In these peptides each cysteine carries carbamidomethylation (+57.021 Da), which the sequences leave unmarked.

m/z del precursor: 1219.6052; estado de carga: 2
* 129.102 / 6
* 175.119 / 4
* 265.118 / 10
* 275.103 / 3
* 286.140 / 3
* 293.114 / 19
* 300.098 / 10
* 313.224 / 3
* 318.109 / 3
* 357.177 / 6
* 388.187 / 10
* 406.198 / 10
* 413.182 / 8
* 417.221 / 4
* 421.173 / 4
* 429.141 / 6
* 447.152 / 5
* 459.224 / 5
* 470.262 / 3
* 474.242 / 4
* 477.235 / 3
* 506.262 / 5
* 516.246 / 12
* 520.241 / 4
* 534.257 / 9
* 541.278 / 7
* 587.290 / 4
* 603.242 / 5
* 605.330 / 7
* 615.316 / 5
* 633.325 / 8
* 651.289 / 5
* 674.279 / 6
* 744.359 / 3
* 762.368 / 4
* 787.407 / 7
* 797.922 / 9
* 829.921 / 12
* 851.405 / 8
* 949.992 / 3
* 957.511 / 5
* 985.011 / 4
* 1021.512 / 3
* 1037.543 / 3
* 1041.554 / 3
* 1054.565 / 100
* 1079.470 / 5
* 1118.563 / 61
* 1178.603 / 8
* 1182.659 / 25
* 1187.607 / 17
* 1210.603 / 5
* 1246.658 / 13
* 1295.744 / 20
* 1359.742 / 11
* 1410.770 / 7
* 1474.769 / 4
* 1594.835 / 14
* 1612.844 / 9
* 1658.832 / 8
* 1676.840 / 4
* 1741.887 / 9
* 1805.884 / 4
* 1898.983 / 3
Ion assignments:
175.119: y1
265.118: a2
275.103: b2-H2O
286.140: int GVE
293.114: b2
318.109: int W(ox)D
357.177: int AGVE
388.187: b3-H2O
406.198: b3
417.221: y4
429.141: int EW(ox)D-H2O
447.152: int EW(ox)D
459.224: b4-H2O
477.235: b4
506.262: a5
516.246: b5-H2O
534.257: b5
587.290: y6-CH4SO
605.330: a6
615.316: b6-H2O
633.325: b6
651.289: y6
744.359: b7-H2O
762.368: b7
787.407: y8-CH4SO
829.921: y15-H2O^2
851.405: y8
957.511: y10-CH4SO
1021.512: y10
1054.565: y11-CH4SO
1079.470: b9
1118.563: y11
1182.659: y12-CH4SO
1187.607: precursor-CH4SO^2
1210.603: precursor-H2O^2
1246.658: y12
1295.744: y13-CH4SO
1359.742: y13
1410.770: y14-CH4SO
1474.769: y14
1612.844: y15-CH4SO
1658.832: y15-H2O
1676.840: y15
1741.887: y16-CH4SO
1805.884: y16
Best hit: EYLAGVEW(ox)DIKPGITVSM(ox)GGQR
Chance of being right: 0.90
Mods: oxidation on W8 and oxidation on M18 | Formula: C107H168N28O35S | Monoisotopic mass: 2437.1948 Da | Error: +0.4 ppm | Matched intensity: 82% | Cleavages seen: 15 of 21 | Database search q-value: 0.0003 | Measured neutral mass: 2437.196 Da

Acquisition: Derived from Prevotella intermedia ATCC 25611 = DSM 20706. Conditions of this sample: strain: ATCC 25611. Protease for the digest: trypsin. Instrument: Orbitrap Fusion Lumos.